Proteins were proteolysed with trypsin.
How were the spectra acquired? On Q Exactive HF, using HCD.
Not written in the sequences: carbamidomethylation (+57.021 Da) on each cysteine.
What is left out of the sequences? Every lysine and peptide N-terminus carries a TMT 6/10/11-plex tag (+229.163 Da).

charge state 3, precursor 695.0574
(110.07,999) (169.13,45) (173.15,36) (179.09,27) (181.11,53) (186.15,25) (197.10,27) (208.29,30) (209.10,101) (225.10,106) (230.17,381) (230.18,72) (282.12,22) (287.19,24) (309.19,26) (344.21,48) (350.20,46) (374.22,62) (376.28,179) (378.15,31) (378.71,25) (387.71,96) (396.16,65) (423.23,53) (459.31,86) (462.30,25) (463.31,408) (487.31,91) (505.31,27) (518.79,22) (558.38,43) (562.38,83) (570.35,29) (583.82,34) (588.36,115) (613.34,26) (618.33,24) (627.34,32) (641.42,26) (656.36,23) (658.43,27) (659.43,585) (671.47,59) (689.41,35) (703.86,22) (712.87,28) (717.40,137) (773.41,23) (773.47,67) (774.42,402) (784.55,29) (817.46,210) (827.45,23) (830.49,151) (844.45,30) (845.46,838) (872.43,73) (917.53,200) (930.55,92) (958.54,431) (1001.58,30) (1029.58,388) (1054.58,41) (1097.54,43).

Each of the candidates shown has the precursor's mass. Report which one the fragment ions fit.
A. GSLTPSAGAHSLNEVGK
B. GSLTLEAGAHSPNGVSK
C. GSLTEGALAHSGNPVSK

C, that is, GSLTEGALAHSGNPVSK.

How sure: confident, 99%
Peaks accounted for: [(110.07, "imm(H)"), (181.11, "internal AH-CO"), (197.10, "internal HS-CO"), (209.10, "internal AH"), (225.10, "internal HS"), (230.17, "tag ion"), (282.12, "internal HSG"), (287.19, "b(1)"), (374.22, "b(2)"), (376.28, "y(1)"), (396.16, "internal HSGN"), (459.31, "a(3)"), (463.31, "y(2)"), (487.31, "b(3)"), (518.79, "y(8)-H2O++"), (562.38, "y(3)"), (570.35, "b(4)-H2O"), (583.82, "b(10)++"), (588.36, "b(4)"), (618.33, "b(11)-H2O++"), (627.34, "b(11)++"), (641.42, "y(4)-H2O"), (659.43, "y(4)"), (689.41, "a(5)"), (703.86, "b(13)-H2O++"), (712.87, "b(13)++"), (717.40, "b(5)"), (773.47, "y(5)"), (774.42, "b(6)"), (817.46, "a(7)"), (827.45, "b(7)-H2O"), (830.49, "y(6)"), (845.46, "b(7)"), (917.53, "y(7)"), (930.55, "a(8)"), (958.54, "b(8)"), (1001.58, "a(9)"), (1029.58, "b(9)"), (1054.58, "y(8)")]